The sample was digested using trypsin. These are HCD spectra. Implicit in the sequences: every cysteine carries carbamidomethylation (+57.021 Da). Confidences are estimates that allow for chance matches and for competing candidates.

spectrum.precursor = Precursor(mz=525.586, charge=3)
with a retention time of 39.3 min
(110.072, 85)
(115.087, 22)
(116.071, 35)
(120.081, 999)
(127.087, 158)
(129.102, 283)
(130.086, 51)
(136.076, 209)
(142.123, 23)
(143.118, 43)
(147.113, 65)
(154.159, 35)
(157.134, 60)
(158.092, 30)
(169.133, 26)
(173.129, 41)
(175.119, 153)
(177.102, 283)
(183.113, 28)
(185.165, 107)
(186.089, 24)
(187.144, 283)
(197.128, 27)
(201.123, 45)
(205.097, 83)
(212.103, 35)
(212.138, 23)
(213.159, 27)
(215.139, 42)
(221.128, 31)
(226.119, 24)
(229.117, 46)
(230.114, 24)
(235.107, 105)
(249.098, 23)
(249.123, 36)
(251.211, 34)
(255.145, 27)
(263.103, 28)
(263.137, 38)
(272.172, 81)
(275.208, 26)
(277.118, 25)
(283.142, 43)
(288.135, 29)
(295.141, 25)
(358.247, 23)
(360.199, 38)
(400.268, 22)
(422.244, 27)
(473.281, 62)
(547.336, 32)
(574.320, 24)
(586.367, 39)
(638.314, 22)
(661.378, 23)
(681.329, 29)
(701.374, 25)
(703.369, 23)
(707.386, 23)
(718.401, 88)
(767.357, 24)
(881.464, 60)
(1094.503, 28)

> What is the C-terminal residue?
K (lysine).

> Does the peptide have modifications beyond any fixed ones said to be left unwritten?
Affirmative: oxidation on M11.

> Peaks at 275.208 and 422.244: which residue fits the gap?
For a gap of 147.036, the match is methionine (M) with oxidation, with residue mass 147.035.

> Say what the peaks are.
147.113 (y1); 275.208 (y2); 422.244 (y3); 638.314 (y5); 767.357 (y6); 205.097 (b2); 129.102 (y1-H2O); 130.086 (y1-NH3); 358.247 (y3-CH4SO); 574.320 (y5-CH4SO); 1094.503 (y9-CH4SO); 177.102 (a2); 120.081 (immonium F)

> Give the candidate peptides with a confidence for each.
GFVIDFEETDM[Oxidation]KK (prob. 99%)

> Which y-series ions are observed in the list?
y1, y2, y3, y5 and y6.

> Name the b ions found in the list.
b2.

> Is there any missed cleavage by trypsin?
1, after K12.